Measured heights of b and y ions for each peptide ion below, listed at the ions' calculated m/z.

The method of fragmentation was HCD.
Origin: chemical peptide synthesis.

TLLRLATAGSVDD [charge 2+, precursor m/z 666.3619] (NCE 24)
134.045 ... 6 = y1
215.139 ... 22 = b2
249.072 ... 100 = y2
328.223 ... 3 = b3
348.140 ... 25 = y3
385.250 ... 1 = b7(2+)
420.769 ... 3 = b8(2+)
435.172 ... 8 = y4
449.279 ... 10 = b9(2+)
492.194 ... 24 = y5
492.795 ... 31 = b10(2+)
542.330 ... 8 = b11(2+)
559.296 ... 4 = y11(2+)
563.231 ... 20 = y6
597.408 ... 9 = b5
599.843 ... 28 = b12(2+)
615.838 ... 1 = y12(2+)
664.278 ... 22 = y7
668.445 ... 48 = b6
735.316 ... 4 = y8
769.493 ... 31 = b7
840.530 ... 44 = b8
848.400 ... 3 = y9
897.552 ... 21 = b9
984.584 ... 52 = b10
1004.501 ... 4 = y10
1083.652 ... 44 = b11
1117.585 ... 11 = y11
1198.679 ... 2 = b12

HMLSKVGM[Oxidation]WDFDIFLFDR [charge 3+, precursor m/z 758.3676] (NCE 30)
175.119 ... 56 = y1
269.107 ... 100 = b2
382.191 ... 20 = b3
437.214 ... 26 = y3
469.223 ... 9 = b4
550.298 ... 26 = y4
601.278 ... 6 = b10(2+)
696.386 ... 9 = b6
697.367 ... 80 = y5
732.326 ... 29 = b12(2+)
810.451 ... 52 = y6
925.478 ... 56 = y7
1002.998 ... 10 = y16(2+)
1072.546 ... 59 = y8
1187.573 ... 30 = y9
1373.652 ... 18 = y10

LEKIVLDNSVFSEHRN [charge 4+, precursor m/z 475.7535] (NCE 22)
133.061 ... 46 = y1
243.134 ... 13 = b2
348.736 ... 11 = b6(2+)
395.186 ... 24 = y6(2+)
406.250 ... 21 = b7(2+)
426.221 ... 9 = y3
439.878 ... 16 = y11(3+)
444.720 ... 20 = y7(2+)
488.236 ... 22 = y8(2+)
545.257 ... 32 = y9(2+)
553.293 ... 39 = y14(3+)
583.381 ... 20 = b5
596.308 ... 65 = y15(3+)
602.771 ... 100 = y10(2+)
659.313 ... 34 = y11(2+)
789.364 ... 16 = y6

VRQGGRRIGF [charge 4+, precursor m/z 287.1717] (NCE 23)
128.592 ... 2 = b2(2+)
166.086 ... 3 = y1
223.108 ... 2 = y2
256.177 ... 3 = b2
327.534 ... 2 = b9(3+)
349.537 ... 100 = y9(3+)
353.211 ... 2 = y6(2+)
381.722 ... 19 = y7(2+)
445.751 ... 9 = y8(2+)

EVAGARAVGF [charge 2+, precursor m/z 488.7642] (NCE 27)
166.086 ... 22 = y1
223.108 ... 35 = y2
229.118 ... 17 = b2
300.155 ... 2 = b3
322.176 ... 2 = y3
374.709 ... 10 = y8(2+)
393.213 ... 1 = y4
424.243 ... 1 = y9(2+)
549.314 ... 9 = y5
584.315 ... 1 = b6
620.352 ... 10 = y6
655.352 ... 2 = b7
677.373 ... 40 = y7
748.410 ... 100 = y8
754.421 ... 9 = b8
811.442 ... 4 = b9
847.478 ... 1 = y9

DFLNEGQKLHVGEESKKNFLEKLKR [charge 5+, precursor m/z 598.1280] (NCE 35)
175.119 ... 100 = y1
263.103 ... 84 = b2
272.700 ... 9 = y4(2+)
303.214 ... 14 = y2
337.221 ... 3 = y5(2+)
376.187 ... 13 = b3
393.763 ... 3 = y6(2+)
416.298 ... 24 = y3
464.289 ... 10 = y11(3+)
467.298 ... 6 = y7(2+)
524.319 ... 12 = y8(2+)
544.393 ... 21 = y4
550.318 ... 4 = y13(3+)
569.325 ... 24 = y14(3+)
588.367 ... 23 = y9(2+)
602.348 ... 16 = y15(3+)
648.034 ... 17 = y16(3+)
685.729 ... 9 = y17(3+)
695.930 ... 14 = y11(2+)
728.427 ... 9 = y18(3+)
760.451 ... 10 = y12(2+)
786.520 ... 16 = y6
790.120 ... 26 = y20(3+)
833.134 ... 15 = y21(3+)
853.483 ... 51 = y14(2+)
871.149 ... 12 = y22(3+)
903.018 ... 21 = y15(2+)
933.588 ... 11 = y7
971.547 ... 13 = y16(2+)
1028.089 ... 6 = y17(2+)
1047.631 ... 17 = y8
1175.726 ... 5 = y9

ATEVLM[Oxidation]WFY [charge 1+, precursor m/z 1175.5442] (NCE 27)
173.092 ... 4 = b2
302.135 ... 22 = b3
329.150 ... 7 = y2
401.203 ... 52 = b4
514.287 ... 63 = b5
515.229 ... 27 = y3
661.323 ... 100 = b6
662.264 ... 37 = y4
775.348 ... 15 = y5
847.402 ... 83 = b7
994.470 ... 45 = b8

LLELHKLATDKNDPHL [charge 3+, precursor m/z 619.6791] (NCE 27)
132.102 ... 36 = y1
227.175 ... 16 = b2
269.161 ... 9 = y2
356.218 ... 7 = b3
366.214 ... 72 = y3
595.283 ... 2 = y5
626.338 ... 3 = y11(2+)
694.868 ... 9 = y12(2+)
723.378 ... 2 = y6
746.412 ... 100 = b13(2+)
751.410 ... 9 = y13(2+)
815.931 ... 22 = y14(2+)
863.468 ... 2 = b15(2+)
872.473 ... 7 = y15(2+)
1010.490 ... 4 = y9

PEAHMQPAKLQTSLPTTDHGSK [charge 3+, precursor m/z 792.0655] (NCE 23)
227.103 ... 5 = b2
428.225 ... 19 = y4
435.199 ... 8 = b4
552.287 ... 8 = b10(2+)
566.239 ... 9 = b5
616.316 ... 13 = b11(2+)
666.840 ... 12 = b12(2+)
692.857 ... 5 = y13(2+)
694.298 ... 34 = b6
710.356 ... 14 = b13(2+)
766.898 ... 51 = b14(2+)
840.949 ... 24 = y16(2+)
842.400 ... 100 = y8
862.388 ... 7 = b8
955.484 ... 13 = y9
970.499 ... 11 = y18(2+)
973.986 ... 17 = b18(2+)
990.483 ... 6 = b9
1039.028 ... 5 = y19(2+)
1042.515 ... 17 = b19(2+)
1042.516 ... 17 = y10
1074.547 ... 4 = y20(2+)
1143.564 ... 18 = y11
1271.623 ... 8 = y12

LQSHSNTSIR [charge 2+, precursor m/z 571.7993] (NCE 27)
242.150 ... 34 = b2
407.712 ... 22 = y7(2+)
451.228 ... 90 = y8(2+)
515.257 ... 24 = y9(2+)
677.358 ... 47 = y6
814.417 ... 23 = y7
901.449 ... 100 = y8

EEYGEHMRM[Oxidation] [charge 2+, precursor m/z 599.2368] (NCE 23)
166.053 ... 8 = y1
259.092 ... 24 = b2
295.631 ... 2 = y4(2+)
322.154 ... 12 = y2
388.663 ... 7 = y6(2+)
422.156 ... 5 = b3
453.195 ... 17 = y3
470.194 ... 100 = y7(2+)
479.177 ... 2 = b4
516.714 ... 19 = b8(2+)
534.716 ... 18 = y8(2+)
608.220 ... 9 = b5
719.296 ... 8 = y5
745.279 ... 12 = b6
776.318 ... 33 = y6
876.319 ... 6 = b7
939.381 ... 29 = y7
1032.420 ... 8 = b8

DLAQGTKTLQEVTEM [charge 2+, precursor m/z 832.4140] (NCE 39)
150.058 ... 33 = y1
229.118 ... 100 = b2
279.101 ... 8 = y2
300.155 ... 33 = b3
380.149 ... 10 = y3
408.217 ... 1 = b8(2+)
428.214 ... 9 = b4
485.235 ... 7 = b5
528.788 ... 2 = b10(2+)
586.283 ... 9 = b6
693.367 ... 2 = b13(2+)
714.378 ... 5 = b7
815.426 ... 20 = b8
928.510 ... 11 = b9
1056.568 ... 11 = b10
1185.611 ... 10 = b11
1284.679 ... 2 = b12

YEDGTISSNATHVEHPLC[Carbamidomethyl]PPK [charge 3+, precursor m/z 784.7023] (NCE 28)
147.113 ... 3 = y1
244.166 ... 8 = y2
293.113 ... 53 = b2
341.218 ... 36 = y3
408.140 ... 13 = b3
465.162 ... 2 = b4
501.249 ... 3 = y4
566.209 ... 7 = b5
607.311 ... 3 = y10(2+)
679.293 ... 3 = b6
688.310 ... 2 = b13(2+)
693.353 ... 3 = y12(2+)
711.386 ... 17 = y6
750.375 ... 7 = y13(2+)
793.891 ... 24 = y14(2+)
837.407 ... 91 = y15(2+)
848.445 ... 3 = y7
893.949 ... 53 = y16(2+)
944.473 ... 16 = y17(2+)
972.983 ... 33 = y18(2+)
977.487 ... 15 = y8
1006.444 ... 3 = b18(2+)
1030.497 ... 100 = y19(2+)
1076.556 ... 3 = y9
1095.018 ... 11 = y20(2+)
1213.615 ... 3 = y10

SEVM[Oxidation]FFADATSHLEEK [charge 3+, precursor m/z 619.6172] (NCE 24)
147.113 ... 10 = y1
217.082 ... 74 = b2
276.155 ... 9 = y2
316.150 ... 23 = b3
405.198 ... 2 = y3
457.733 ... 5 = y8(2+)
463.186 ... 17 = b4
515.246 ... 5 = y9(2+)
550.765 ... 18 = y10(2+)
624.299 ... 29 = y11(2+)
697.833 ... 93 = y12(2+)
742.373 ... 13 = y6
771.351 ... 100 = y13(2+)
820.885 ... 97 = y14(2+)
843.421 ... 4 = y7
914.458 ... 5 = y8
1029.485 ... 4 = y9
1100.522 ... 14 = y10
1247.590 ... 4 = y11
1394.659 ... 3 = y12